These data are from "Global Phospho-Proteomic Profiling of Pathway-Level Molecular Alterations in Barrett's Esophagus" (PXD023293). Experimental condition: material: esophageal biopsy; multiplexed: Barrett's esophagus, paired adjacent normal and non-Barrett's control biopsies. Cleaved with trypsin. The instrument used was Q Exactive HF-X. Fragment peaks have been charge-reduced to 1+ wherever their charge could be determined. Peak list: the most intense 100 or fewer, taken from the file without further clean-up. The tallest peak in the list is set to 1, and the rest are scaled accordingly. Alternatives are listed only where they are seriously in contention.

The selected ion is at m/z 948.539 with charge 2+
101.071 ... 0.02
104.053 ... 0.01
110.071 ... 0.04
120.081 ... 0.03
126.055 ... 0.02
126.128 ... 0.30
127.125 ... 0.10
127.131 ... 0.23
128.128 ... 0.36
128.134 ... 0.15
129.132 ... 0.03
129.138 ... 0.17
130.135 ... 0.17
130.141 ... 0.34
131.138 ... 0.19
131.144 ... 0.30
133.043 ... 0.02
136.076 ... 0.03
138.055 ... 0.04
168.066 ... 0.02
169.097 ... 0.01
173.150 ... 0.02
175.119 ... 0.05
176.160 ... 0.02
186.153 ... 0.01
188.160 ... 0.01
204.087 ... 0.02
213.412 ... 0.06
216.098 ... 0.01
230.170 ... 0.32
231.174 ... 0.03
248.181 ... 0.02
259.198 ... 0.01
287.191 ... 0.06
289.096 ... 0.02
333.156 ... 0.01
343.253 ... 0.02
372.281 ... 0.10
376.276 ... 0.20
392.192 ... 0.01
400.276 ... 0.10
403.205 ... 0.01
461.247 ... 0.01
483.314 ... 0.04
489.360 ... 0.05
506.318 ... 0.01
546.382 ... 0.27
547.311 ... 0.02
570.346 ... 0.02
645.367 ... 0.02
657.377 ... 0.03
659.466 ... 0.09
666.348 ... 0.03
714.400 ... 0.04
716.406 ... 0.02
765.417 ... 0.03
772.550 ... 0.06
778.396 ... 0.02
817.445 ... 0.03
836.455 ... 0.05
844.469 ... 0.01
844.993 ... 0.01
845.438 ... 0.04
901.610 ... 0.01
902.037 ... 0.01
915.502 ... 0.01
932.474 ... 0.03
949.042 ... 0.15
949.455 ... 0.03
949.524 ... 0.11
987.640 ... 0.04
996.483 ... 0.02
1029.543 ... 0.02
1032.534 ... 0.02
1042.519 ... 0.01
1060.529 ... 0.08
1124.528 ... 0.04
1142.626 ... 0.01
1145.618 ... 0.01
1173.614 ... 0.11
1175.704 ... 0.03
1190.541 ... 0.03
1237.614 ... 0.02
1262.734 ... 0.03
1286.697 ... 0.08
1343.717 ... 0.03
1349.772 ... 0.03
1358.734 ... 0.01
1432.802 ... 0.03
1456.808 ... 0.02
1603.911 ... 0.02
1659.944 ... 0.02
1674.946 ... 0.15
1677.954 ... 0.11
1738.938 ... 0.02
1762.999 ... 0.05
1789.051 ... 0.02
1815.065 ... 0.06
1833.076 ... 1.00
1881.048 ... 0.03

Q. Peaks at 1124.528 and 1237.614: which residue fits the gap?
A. The peaks are 113.086 apart, matching leucine or isoleucine (L/I) with residue mass 113.084.

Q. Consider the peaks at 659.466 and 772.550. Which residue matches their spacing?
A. Subtraction gives 113.084, which matches the residue mass of leucine or isoleucine (L/I) (113.084).

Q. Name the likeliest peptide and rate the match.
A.
  (+229.16)-GLM(+15.99)SSGMSQLIGLK(+229.16) (0.99)

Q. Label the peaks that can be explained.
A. 376.276 (y1 +K(+229.16)); 489.360 (y2 +L); 546.382 (y3 +G); 659.466 (y4 +I); 772.550 (y5 +L); 987.640 (y7 +SQ); 1175.704 (y9 +GM); 1262.734 (y10 +S); 1349.772 (y11 +S); 287.191 (b1 +(+229.16)-G); 400.276 (b2 +L); 547.311 (b3 +M(+15.99)); 778.396 (b6 +SSG); 1124.528 (b9 +MSQ); 1237.614 (b10 +L); 1432.802 (y12-CH4SO); 483.314 (b3-CH4SO); 570.346 (b4-CH4SO); 657.377 (b5-CH4SO); 714.400 (b6-CH4SO); 845.438 (b7-CH4SO); 932.474 (b8-CH4SO); 1060.529 (b9-CH4SO); 1173.614 (b10-CH4SO); 1286.697 (b11-CH4SO); 1343.717 (b12-CH4SO); 1456.808 (b13-CH4SO); 259.198 (a1); 372.281 (a2); 101.071 (imm(Q)); 104.053 (imm(M)); 230.170 (cleaved tag); 126.128 (reporter ion); 127.125 (reporter ion); 127.131 (reporter ion); 128.128 (reporter ion); 128.134 (reporter ion); 129.132 (reporter ion); 129.138 (reporter ion); 130.135 (reporter ion); 130.141 (reporter ion); 131.138 (reporter ion); 131.144 (reporter ion); 231.174 (cleaved tag iso1)

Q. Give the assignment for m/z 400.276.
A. Ion: b2. m/z: 400.276. Corresponds to the first 2 residues (GL), charge 1+.

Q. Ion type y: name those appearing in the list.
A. y1, y2, y3, y4, y5, y7, y9, y10 and y11.

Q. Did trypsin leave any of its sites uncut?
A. Missed cleavages: none.